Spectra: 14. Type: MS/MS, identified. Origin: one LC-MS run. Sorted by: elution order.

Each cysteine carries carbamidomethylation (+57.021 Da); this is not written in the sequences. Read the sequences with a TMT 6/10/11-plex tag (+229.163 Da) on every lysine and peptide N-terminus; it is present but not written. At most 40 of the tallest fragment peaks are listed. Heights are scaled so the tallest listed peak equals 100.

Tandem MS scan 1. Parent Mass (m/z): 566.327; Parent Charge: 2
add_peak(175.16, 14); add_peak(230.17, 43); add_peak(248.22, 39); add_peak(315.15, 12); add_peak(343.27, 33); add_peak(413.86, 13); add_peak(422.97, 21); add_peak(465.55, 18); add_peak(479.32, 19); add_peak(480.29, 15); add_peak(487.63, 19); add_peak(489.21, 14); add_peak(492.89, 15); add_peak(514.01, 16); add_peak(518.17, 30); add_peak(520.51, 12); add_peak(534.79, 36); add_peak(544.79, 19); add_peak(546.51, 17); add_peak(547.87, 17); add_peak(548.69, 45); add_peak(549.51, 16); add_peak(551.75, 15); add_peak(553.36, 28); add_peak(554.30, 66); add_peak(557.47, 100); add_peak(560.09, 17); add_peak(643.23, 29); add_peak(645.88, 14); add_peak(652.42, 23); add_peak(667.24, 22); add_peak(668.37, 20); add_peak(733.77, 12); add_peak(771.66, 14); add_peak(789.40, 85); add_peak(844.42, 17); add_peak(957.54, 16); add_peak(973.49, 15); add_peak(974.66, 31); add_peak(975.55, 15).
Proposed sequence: LHYSNIR 0.95
Monoisotopic mass: 1130.6399 Da
Taxon: Homo sapiens
Labelled peaks:
ion	m/z
y1	175.16
y4	489.21
y5	652.42
y6	789.40
b1	343.27
b2	480.29
b3	643.23
b5	844.42
b5^2	422.97
b6	957.54
b6^2	479.32
p-H2O^2	557.47

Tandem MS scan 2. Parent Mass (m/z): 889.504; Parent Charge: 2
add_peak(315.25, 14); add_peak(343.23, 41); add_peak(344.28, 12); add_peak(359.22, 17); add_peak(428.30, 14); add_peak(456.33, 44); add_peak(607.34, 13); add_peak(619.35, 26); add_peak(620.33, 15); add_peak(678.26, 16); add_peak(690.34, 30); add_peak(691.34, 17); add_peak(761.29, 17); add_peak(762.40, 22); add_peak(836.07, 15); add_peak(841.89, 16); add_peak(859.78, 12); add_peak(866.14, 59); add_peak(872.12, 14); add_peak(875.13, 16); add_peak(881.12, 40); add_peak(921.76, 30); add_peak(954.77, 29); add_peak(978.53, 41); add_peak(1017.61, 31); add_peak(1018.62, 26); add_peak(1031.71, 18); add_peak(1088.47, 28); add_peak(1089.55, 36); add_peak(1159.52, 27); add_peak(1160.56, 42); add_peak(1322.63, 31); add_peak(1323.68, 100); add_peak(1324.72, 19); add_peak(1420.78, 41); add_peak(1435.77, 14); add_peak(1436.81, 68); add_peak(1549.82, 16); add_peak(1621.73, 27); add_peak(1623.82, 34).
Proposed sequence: LIYAASSLQSGVPSR 0.90
Monoisotopic mass: 1776.9937 Da
Labelled peaks:
ion	m/z
y3	359.22
y10	1017.61
y11	1088.47
y12	1159.52
y13	1322.63
y14	1435.77
b1	343.23
b2	456.33
b3	619.35
b4	690.34
b5	761.29
a1	315.25
a2	428.30
b4 M+1	691.34

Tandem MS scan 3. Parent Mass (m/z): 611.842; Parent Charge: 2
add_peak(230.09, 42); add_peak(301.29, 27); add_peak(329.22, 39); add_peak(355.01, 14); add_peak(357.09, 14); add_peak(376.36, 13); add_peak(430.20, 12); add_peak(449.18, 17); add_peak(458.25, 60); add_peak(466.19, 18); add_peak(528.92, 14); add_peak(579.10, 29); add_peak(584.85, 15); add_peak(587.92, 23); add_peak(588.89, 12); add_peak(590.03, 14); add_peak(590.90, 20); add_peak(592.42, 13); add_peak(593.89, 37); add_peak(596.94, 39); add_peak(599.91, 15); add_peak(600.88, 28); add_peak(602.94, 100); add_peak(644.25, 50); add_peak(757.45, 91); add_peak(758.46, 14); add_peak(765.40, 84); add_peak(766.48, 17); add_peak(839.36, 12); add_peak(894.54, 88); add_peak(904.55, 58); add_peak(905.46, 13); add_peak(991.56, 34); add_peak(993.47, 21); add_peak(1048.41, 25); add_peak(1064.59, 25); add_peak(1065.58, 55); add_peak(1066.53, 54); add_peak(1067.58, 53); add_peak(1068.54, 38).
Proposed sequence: VEWIFSGR 0.99
Monoisotopic mass: 1221.6709 Da
Taxon: Homo sapiens
Labelled peaks:
ion	m/z
y4	466.19
y6	765.40
y7	894.54
b1	329.22
b2	458.25
b3	644.25
b4	757.45
b5	904.55
b6	991.56
b7	1048.41
y4-NH3	449.18
a1	301.29
a2	430.20
p-H2O^2	602.94
b4 M+1	758.46
y6 M+1	766.48
b5 M+1	905.46

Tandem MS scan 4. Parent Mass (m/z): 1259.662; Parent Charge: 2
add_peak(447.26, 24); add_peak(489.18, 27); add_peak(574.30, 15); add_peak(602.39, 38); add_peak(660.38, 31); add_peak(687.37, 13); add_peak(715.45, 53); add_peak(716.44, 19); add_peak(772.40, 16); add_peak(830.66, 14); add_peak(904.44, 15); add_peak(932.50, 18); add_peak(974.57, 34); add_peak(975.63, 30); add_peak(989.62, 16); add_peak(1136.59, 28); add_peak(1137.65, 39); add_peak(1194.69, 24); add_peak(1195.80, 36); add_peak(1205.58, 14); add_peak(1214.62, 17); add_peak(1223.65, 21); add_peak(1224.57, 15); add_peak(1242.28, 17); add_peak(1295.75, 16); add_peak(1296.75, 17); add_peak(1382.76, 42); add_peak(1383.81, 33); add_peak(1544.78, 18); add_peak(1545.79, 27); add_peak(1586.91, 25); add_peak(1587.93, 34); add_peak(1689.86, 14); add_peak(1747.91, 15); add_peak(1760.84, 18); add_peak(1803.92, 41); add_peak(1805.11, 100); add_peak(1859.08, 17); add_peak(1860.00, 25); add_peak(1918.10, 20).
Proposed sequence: VCLIGCGFSTGYGSAVNVAK 0.99
Monoisotopic mass: 2517.3125 Da
Labelled peaks:
ion	m/z
y2	447.26
y4	660.38
y6	830.66
y8	974.57
y9	1137.65
y10	1194.69
y11	1295.75
y12	1382.76
y14	1586.91
y16	1803.92
b2	489.18
b3	602.39
b4	715.45
b5	772.40
b6	932.50
b7	989.62
b8	1136.59
b9	1223.65
b12	1544.78
b16	1859.08
b9-H2O	1205.58
a3	574.30
a4	687.37
a6	904.44
b4 M+1	716.44
b9 M+1	1224.57
y12 M+1	1383.81

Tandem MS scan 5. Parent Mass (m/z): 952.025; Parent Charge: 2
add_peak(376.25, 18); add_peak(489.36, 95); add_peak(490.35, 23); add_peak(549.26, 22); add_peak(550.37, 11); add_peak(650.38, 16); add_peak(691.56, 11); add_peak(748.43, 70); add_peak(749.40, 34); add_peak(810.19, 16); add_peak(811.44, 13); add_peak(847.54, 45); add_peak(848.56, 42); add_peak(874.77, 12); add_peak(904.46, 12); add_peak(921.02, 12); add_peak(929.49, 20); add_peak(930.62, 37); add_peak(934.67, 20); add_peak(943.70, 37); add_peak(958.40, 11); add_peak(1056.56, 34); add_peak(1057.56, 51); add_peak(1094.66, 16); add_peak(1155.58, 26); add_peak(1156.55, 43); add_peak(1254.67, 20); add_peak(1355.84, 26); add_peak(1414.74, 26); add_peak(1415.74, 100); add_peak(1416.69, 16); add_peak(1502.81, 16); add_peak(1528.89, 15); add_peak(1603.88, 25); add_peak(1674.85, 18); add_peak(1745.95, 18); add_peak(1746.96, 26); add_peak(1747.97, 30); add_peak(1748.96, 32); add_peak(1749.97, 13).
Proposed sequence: ATFTCFVVGSDLK 0.99
Monoisotopic mass: 1902.0327 Da
Labelled peaks:
ion	m/z
y1	376.25
y2	489.36
y4	691.56
y5	748.43
y6	847.54
b3	549.26
b4	650.38
b7	1056.56
b8	1155.58
b11	1414.74
a6 or y7-NH3	929.49
y2 M+1	490.35
y5 M+1	749.40

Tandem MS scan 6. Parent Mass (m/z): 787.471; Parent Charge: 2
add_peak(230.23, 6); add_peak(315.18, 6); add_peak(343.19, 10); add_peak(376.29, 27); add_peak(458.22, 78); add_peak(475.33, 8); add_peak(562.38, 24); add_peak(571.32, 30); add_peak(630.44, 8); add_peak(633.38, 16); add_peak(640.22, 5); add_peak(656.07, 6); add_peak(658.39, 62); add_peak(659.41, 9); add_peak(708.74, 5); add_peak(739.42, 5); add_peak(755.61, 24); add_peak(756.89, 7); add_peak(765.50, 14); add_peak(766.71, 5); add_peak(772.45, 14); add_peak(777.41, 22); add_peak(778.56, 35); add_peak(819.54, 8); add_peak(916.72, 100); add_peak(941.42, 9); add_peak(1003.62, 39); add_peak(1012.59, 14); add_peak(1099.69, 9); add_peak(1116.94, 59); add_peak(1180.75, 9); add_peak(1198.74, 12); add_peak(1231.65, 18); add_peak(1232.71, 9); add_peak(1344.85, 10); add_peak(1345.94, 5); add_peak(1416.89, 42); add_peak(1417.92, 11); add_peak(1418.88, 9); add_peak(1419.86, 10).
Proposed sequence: LDLSPWASVK 0.99
Monoisotopic mass: 1572.9281 Da
Taxon: Homo sapiens
Labelled peaks:
ion	m/z
y1	376.29
y2	475.33
y3	562.38
y4	633.38
y5	819.54
y6	916.72
y7	1003.62
y8	1116.94
y9	1231.65
b1	343.19
b2	458.22
b3	571.32
b4	658.39
b5	755.61
b6	941.42
b7	1012.59
b8	1099.69
b9	1198.74
b4-H2O	640.22
b9-H2O	1180.75
a1	315.18
a4	630.44
p-H2O^2	778.56
b4 M+1	659.41
y9 M+1	1232.71

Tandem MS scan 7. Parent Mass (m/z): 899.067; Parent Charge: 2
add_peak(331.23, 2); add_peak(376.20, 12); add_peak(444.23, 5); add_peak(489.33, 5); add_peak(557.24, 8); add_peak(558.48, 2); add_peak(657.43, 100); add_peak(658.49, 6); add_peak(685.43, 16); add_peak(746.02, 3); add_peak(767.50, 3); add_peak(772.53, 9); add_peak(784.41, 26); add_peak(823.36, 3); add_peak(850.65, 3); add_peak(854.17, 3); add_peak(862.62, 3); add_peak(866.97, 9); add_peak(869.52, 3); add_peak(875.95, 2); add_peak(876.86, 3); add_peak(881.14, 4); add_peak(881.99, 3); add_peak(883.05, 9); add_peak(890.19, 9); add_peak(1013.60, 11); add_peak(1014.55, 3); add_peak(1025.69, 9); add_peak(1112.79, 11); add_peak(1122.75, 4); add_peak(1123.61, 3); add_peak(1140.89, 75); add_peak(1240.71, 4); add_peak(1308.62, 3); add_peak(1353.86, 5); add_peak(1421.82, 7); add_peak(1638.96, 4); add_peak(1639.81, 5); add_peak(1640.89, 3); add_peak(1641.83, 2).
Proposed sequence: TLLQVLQDPALK 0.99
Monoisotopic mass: 1796.1177 Da
Taxon: Homo sapiens
Labelled peaks:
ion	m/z
y1	376.20
y2	489.33
y4	657.43
y5	772.53
y7	1013.60
y8	1112.79
y9	1240.71
y10	1353.86
b1	331.23
b2	444.23
b3	557.24
b4	685.43
b5	784.41
b7	1025.69
b8	1140.89
b10	1308.62
b11	1421.82
b5-NH3	767.50
b8-H2O	1122.75
a6	869.52
p-H2O^2	890.19
y4 M+1	658.49
y7 M+1	1014.55

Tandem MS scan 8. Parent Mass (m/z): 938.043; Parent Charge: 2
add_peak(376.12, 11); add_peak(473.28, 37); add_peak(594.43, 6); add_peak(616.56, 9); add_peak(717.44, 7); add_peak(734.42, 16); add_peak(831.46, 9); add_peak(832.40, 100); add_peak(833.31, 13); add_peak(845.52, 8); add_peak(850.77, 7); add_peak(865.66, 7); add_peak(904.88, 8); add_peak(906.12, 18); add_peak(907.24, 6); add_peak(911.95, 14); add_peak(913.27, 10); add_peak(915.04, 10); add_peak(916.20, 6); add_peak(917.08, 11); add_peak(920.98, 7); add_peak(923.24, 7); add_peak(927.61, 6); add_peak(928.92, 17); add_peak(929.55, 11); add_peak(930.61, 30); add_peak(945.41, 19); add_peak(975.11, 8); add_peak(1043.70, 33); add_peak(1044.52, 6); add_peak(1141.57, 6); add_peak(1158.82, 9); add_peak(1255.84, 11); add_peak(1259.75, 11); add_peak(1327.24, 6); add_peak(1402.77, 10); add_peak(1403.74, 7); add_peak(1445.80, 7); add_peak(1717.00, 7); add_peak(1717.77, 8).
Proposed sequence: SLWTDIPVNFPK 0.99
Monoisotopic mass: 1874.0708 Da
Taxon: Homo sapiens
Labelled peaks:
ion	m/z
y1	376.12
y2	473.28
y4	734.42
y6	930.61
y7	1043.70
y8	1158.82
y9	1259.75
y10	1445.80
b3	616.56
b5	832.40
b6	945.41
b9	1255.84
b10	1402.77
b6-H2O	927.61
p-H2O^2	928.92
b5 M+1	833.31
y7 M+1	1044.52
b10 M+1	1403.74

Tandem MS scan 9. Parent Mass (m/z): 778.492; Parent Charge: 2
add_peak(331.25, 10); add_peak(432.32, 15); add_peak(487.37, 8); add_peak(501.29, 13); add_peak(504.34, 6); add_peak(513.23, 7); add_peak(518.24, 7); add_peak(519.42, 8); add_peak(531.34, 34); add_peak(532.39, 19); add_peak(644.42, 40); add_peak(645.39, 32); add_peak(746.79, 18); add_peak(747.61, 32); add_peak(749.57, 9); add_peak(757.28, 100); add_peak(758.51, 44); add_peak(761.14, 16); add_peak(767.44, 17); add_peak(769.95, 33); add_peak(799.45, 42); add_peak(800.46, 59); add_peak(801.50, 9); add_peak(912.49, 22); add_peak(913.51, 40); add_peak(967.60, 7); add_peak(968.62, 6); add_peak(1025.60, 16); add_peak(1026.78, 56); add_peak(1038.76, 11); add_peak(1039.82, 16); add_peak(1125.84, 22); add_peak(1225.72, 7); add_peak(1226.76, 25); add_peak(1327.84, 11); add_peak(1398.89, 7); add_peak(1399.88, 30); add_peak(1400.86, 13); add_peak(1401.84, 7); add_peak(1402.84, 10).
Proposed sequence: TTVILPLAPFVR 0.99
Monoisotopic mass: 1554.9700 Da
Taxon: Homo sapiens
Labelled peaks:
ion	m/z
y4	518.24
y7	799.45
y8	912.49
y9	1025.60
y11	1225.72
b1	331.25
b2	432.32
b3	531.34
b4	644.42
b5	757.28
b7	967.60
b8	1038.76
y4-NH3	501.29

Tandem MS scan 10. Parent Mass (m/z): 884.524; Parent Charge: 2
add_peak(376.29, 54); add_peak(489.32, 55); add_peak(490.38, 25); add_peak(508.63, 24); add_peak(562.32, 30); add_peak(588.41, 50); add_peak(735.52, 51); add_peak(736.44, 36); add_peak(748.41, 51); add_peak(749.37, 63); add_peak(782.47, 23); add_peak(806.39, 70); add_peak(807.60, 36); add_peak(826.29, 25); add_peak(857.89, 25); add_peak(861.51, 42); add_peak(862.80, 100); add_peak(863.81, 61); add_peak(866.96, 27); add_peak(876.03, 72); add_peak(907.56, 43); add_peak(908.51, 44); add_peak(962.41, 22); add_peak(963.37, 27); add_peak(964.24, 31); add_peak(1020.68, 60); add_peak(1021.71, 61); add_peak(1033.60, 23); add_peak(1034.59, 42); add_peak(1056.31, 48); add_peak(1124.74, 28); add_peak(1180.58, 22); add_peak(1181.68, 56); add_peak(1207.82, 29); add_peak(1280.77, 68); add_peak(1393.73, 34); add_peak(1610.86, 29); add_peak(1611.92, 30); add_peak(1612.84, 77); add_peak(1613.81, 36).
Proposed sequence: GSSTWLTAFVLK 0.99
Monoisotopic mass: 1767.0337 Da
Taxon: Homo sapiens
Labelled peaks:
ion	m/z
y1	376.29
y2	489.32
y3	588.41
y4	735.52
y5	806.39
y6	907.56
y7	1020.68
b4	562.32
b5	748.41
b6	861.51
b7	962.41
b8	1033.60
b9	1180.58

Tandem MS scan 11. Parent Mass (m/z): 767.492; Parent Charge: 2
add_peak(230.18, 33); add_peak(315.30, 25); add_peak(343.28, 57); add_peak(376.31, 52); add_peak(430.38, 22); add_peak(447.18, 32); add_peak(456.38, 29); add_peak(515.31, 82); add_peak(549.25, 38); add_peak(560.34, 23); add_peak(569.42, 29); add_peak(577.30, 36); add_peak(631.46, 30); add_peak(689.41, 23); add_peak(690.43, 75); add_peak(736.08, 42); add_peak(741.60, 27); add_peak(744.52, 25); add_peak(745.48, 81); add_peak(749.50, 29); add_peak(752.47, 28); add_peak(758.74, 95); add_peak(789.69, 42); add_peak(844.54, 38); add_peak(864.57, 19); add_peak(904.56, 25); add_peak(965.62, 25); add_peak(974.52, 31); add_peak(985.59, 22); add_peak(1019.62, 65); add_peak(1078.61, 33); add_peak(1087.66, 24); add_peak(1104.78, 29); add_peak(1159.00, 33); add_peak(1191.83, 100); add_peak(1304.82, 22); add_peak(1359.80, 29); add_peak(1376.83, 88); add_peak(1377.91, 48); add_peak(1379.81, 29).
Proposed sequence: LSFLVNALAK 0.99
Monoisotopic mass: 1532.9696 Da
Taxon: Homo sapiens
Labelled peaks:
ion	m/z
y1	376.31
y2	447.18
y3	560.34
y4	631.46
y5	745.48
y6	844.54
y8	1104.78
y9	1191.83
b1	343.28
b2	430.38
b3	577.30
b4	690.43
b5	789.69
b7	974.52
b8	1087.66
a1	315.30
a3	549.25
p-H2O^2	758.74

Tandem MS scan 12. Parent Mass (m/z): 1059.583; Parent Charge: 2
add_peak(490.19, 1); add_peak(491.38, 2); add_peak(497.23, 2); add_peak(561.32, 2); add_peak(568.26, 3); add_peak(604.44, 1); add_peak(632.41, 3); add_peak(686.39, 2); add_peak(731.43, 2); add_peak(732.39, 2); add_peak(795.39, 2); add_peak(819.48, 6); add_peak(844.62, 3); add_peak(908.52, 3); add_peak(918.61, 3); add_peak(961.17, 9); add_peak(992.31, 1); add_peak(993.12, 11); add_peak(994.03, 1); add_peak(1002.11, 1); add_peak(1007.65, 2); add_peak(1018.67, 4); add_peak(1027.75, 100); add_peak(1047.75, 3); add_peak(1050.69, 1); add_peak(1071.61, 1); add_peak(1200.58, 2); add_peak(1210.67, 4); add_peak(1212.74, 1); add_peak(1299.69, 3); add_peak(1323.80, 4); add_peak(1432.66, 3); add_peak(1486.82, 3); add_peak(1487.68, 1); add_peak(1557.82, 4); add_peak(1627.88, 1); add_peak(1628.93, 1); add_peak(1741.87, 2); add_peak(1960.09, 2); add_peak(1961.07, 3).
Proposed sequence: M[Oxidation]LAAYLYEVSQLKD 0.99
Monoisotopic mass: 2117.1484 Da
Taxon: Homo sapiens
Labelled peaks:
ion	m/z
y2	491.38
y5	819.48
y6	918.61
y7	1047.75
y8	1210.67
y9	1323.80
y11	1557.82
y13	1741.87
b3	561.32
b4	632.41
b5	795.39
b6	908.52
b7	1071.61
b8	1200.58
b9	1299.69
b12	1627.88
b13^2	993.12

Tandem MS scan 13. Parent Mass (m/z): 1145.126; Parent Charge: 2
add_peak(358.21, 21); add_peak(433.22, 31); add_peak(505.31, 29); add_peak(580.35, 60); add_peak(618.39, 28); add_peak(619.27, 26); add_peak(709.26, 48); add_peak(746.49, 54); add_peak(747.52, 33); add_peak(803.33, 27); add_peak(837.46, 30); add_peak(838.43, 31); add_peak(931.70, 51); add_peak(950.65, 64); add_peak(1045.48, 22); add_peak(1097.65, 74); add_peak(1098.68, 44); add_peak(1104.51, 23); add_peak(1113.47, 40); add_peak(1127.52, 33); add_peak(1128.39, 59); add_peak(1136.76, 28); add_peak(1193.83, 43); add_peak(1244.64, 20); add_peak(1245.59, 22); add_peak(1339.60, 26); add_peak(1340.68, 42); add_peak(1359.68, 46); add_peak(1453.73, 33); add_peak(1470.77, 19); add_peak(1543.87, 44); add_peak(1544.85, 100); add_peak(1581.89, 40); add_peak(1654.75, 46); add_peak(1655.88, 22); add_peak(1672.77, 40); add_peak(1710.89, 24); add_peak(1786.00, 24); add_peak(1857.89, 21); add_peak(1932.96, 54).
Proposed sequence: QFLQGQNFFLQEFGK 0.99
Monoisotopic mass: 2288.2359 Da
Taxon: Homo sapiens
Labelled peaks:
ion	m/z
y2	433.22
y3	580.35
y4	709.26
y5	837.46
y6	950.65
y7	1097.65
y8	1244.64
y11	1543.87
b1	358.21
b2	505.31
b3	618.39
b4	746.49
b5	803.33
b6	931.70
b7	1045.48
b9	1339.60
b4 M+1	747.52
y7 M+1	1098.68

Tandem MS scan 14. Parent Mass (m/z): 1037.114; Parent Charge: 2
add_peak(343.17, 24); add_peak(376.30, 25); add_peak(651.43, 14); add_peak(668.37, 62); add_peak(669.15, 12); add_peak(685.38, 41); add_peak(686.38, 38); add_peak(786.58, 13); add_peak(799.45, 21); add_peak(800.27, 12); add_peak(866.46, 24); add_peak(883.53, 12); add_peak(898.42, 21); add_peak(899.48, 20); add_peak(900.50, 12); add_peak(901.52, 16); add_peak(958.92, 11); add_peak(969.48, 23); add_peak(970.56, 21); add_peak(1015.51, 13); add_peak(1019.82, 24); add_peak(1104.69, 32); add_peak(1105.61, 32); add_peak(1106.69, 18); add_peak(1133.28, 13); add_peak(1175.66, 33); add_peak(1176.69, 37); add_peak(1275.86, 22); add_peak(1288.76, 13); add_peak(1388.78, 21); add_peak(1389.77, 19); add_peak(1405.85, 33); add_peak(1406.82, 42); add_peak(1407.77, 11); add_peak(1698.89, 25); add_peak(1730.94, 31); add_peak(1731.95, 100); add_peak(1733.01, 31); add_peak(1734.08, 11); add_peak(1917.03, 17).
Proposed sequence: IPLDMVAGFNTPLVK 0.99
Monoisotopic mass: 2072.2110 Da
Taxon: Homo sapiens
Labelled peaks:
ion	m/z
y1	376.30
y4	685.38
y5	786.58
y8	1104.69
y9	1175.66
y11	1405.85
y14	1730.94
y14^2	866.46
b1	343.17
b4	668.37
b5	799.45
b6	898.42
b7	969.48
b11	1388.78
y6-NH3	883.53
b5 M+1	800.27
b11 M+1	1389.77

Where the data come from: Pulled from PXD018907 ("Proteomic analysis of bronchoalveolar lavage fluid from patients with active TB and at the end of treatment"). Organism(s): Homo sapiens. Sample conditions: material: bronchoalveolar lavage fluid supernatant; mixed groups: active TB pretreatment and end of treatment in one TMT set; extract: albumin and IgG depleted, C18 StageTip fractionated peptides; fraction: fraction 9. Digestion enzyme: trypsin. The spectra come from Orbitrap Fusion Lumos, and fragmentation was by CID. Fragment tolerance: 0.5 m/z.